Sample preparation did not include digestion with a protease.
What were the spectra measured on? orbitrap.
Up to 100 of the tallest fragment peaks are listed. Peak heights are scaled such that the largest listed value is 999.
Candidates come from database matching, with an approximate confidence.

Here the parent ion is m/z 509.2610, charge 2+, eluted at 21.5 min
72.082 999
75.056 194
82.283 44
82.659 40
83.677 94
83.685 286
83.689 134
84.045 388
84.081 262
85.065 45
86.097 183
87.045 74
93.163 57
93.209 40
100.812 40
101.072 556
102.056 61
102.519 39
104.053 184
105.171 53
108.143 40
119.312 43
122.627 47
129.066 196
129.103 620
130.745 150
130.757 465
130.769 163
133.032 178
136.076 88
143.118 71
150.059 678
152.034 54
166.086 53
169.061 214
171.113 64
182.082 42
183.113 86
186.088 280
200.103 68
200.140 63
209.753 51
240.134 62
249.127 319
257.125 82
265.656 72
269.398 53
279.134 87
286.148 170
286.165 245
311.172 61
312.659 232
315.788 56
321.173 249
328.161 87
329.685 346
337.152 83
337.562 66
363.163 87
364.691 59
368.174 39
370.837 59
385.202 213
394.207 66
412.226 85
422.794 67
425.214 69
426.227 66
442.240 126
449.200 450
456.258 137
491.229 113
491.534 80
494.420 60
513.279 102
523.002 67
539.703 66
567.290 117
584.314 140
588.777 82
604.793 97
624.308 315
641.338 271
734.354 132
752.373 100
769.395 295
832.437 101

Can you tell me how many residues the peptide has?
9 residues in total.

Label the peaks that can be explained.
imm(V) at 72.082, imm(Q-17) at 84.045, imm(K-17) at 84.081, imm(Q) at 101.072, imm(M) at 104.053, y(1) at 150.059, b(2)-17 at 169.061, b(2) at 186.088, y(2) at 249.127, b(6)-17^2 at 312.659, b(6)^2 at 321.173, internal QAQ at 328.161, b(7)^2 at 385.202, b(4)-17 at 425.214, b(8)-17^2 at 426.227, b(4) at 442.240, internal QKQA at 456.258, b(5) at 513.279, b(6)-17 at 624.308, b(6) at 641.338, b(7)-17 at 752.373, b(7) at 769.395, y(7) at 832.437

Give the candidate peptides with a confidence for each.
#1 GQKQAQQVM 0.99

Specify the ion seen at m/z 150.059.
The peak at m/z 150.059 is the ion y(1), which here means the last residue (M), charge 1+.

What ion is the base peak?
m/z 72.082 is imm(V): the immonium ion of valine.

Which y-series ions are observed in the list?
y1, y2 and y7.